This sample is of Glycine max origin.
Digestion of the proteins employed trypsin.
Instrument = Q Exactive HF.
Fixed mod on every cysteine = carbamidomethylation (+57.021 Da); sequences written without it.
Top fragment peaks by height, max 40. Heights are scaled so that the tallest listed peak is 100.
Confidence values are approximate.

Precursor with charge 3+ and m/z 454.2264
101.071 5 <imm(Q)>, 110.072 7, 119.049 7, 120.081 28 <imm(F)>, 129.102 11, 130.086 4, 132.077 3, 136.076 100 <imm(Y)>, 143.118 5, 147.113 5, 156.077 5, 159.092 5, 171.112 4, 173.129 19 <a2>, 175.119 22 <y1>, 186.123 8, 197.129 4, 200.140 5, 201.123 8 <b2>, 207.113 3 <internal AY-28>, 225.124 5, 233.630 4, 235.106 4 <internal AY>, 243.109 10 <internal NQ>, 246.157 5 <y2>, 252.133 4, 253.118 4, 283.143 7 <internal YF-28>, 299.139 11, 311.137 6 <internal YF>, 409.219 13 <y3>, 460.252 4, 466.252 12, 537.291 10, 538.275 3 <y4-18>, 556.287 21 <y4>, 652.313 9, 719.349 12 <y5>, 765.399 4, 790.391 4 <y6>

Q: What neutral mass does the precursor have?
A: 1359.657 Da, found by subtracting 1.00728 from the m/z and multiplying the difference by 3.

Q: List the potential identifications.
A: TVNQQAYFYAR (prob. 99%)